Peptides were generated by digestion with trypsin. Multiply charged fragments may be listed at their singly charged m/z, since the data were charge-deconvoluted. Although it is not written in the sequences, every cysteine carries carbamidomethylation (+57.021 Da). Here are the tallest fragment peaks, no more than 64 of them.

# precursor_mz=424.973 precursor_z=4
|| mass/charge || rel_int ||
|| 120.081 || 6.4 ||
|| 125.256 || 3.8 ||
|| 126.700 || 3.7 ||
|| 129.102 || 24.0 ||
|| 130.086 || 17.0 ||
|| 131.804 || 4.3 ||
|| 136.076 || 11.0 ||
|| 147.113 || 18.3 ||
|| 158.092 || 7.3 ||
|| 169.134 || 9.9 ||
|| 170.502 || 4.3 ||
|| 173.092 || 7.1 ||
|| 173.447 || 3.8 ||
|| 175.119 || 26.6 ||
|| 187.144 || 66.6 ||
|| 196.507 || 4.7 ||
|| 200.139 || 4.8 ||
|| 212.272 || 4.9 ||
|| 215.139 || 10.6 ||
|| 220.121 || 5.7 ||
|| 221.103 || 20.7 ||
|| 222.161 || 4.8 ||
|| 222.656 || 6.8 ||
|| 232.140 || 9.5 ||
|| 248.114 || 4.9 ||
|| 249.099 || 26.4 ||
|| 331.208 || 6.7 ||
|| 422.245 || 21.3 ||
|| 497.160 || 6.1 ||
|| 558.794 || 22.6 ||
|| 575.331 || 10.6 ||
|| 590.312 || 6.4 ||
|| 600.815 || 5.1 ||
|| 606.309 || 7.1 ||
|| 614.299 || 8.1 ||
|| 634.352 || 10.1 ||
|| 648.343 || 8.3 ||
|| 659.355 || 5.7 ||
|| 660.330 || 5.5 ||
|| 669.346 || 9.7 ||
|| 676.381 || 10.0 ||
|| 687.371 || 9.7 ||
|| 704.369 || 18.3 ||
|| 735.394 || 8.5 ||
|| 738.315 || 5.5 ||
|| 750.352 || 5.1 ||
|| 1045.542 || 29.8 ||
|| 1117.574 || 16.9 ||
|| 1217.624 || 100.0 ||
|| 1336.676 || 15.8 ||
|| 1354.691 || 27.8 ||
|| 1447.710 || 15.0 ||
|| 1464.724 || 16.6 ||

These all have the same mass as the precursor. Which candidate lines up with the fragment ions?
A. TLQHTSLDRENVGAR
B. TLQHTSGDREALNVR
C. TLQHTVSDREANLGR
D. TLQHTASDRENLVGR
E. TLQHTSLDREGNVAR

Candidate D.

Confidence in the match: 99%
Explained peaks:
158.092 y1-NH3
173.092 internal TA
175.119 y1
187.144 a2
215.139 b2
232.140 y2
331.208 y3
422.245 y7++
558.794 y10++
687.371 y6
1045.542 y9
1217.624 y11
1336.676 y12-H2O
1354.691 y12
1447.710 b13-H2O
1464.724 y13-H2O